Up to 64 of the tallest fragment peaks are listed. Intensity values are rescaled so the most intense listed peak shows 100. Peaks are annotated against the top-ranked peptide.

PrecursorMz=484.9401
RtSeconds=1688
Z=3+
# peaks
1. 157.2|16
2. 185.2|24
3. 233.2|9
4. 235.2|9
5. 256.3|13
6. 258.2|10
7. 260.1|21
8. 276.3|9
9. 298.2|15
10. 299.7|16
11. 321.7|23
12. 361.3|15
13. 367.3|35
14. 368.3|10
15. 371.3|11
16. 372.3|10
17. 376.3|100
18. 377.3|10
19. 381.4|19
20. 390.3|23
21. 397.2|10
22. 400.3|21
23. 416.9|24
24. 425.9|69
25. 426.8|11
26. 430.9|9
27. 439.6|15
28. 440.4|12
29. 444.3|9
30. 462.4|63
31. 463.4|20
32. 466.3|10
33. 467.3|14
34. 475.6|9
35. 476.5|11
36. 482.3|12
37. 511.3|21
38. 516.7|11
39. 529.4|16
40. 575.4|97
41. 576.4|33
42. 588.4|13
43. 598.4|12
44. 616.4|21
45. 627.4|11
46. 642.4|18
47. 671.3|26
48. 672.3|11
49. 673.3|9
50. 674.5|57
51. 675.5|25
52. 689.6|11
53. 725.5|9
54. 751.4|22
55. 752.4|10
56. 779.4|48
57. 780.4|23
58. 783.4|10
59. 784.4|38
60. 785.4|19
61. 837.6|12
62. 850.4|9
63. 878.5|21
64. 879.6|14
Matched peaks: 260.1 = y2 +LK, 361.3 = y3 +T, 462.4 = y4 +T, 575.4 = y5 +I, 674.5 = y6 +V, 837.6 = y7 +Y, 400.3 = b3 +RKD, 529.4 = b4 +E, 616.4 = b5 +S, 779.4 = b6 +Y, 390.3 = b6^2, 878.5 = b7 +V, 444.3 = y4-18, 511.3 = b4-18, 598.4 = b5-18, 463.4 = y4+i, 576.4 = y5+i, 675.5 = y6+i, 780.4 = b6+i, 879.6 = b7+i
Peptide: RKDESYVITTLK (confident)
Mods: none | Elemental formula: C64H109N17O21 | Theoretical neutral mass: 1451.7984 Da | Intensity explained: 43% | Backbone bonds with an ion: 8 of 11 | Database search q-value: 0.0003 | Residues whose order the peaks leave open: R1-D3, L11-K12

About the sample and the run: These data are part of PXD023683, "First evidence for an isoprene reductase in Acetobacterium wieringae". The sample: organism: enrichment culture (Acetobacterium wieringae and Comamonas sp.); material: cells; medium: H2/bicarbonate minimal medium; treatment: isoprene; time: 10 days. Protease for the digest: trypsin. Data were collected with HCD fragmentation on Orbitrap Fusion Lumos. The fragment scans are low resolution (about ±0.5 m/z).